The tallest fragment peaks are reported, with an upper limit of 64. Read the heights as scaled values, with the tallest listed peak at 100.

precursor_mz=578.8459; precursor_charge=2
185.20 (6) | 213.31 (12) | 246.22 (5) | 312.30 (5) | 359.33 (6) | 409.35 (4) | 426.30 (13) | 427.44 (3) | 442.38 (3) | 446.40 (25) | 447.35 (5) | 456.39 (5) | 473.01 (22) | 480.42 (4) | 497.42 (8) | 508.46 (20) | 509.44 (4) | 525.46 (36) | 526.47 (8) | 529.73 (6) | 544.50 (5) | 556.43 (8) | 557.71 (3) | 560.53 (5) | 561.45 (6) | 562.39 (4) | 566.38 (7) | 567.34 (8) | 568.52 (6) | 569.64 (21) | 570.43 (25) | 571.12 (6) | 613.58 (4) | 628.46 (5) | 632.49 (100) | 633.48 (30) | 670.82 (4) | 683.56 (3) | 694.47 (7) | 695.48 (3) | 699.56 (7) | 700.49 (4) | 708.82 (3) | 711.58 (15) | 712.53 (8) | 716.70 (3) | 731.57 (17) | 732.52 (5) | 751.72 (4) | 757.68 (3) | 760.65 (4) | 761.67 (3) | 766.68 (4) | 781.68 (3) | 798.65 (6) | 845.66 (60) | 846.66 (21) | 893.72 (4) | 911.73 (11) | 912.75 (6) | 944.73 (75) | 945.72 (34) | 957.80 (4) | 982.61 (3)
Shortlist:
1) VLVNVWSIAR | 99%
Modified residues: none
Formula: C54H89N15O13
Monoisotopic mass: 1155.6764 Da
Intensity explained: 75%
Cleavages seen: 7 of 9
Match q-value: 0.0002
Observed mass: 1155.677 Da
Residues the ladder does not order: V1-L2, A9-R10
Marked peaks: 632.49 is y5 | 944.73 is y8 | 845.66 is y7 | 525.46 is b5 | 945.72 is y8 isotope | 633.48 is y5 isotope | 446.40 is y4 | 473.01 is y8²⁺ | 846.66 is y7 isotope | 508.46 is b5-NH3 | 731.57 is y6 | 711.58 is b6 | 426.30 is b4 | 213.31 is b2 | 911.73 is b8 | 526.47 is b5 isotope | 712.53 is b6 isotope | 694.47 is b6-NH3 | 912.75 is b8 isotope | 798.65 is b7 | 359.33 is y3 | 312.30 is b3 | 732.52 is y6 isotope | 447.35 is y4 isotope | 246.22 is y2 | 409.35 is b4-NH3 | 893.72 is b8-H2O | 509.44 is b5-NH3 isotope | 683.56 is a6 | 427.44 is b4 isotope | 695.48 is b6-NH3 isotope

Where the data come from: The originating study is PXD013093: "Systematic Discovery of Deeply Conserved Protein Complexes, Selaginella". Source organism: Selaginella moellendorffii. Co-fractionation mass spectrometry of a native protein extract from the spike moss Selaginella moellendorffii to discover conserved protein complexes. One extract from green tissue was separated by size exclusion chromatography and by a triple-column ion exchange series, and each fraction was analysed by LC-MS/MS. The sample: run type: fraction series; material: green tissue; extract: native protein extract, size exclusion chromatography; fraction: SEC fraction 04. Digested with trypsin. MS/MS acquired on Orbitrap Fusion Lumos. Expect fragment mass errors of up to 0.5 m/z.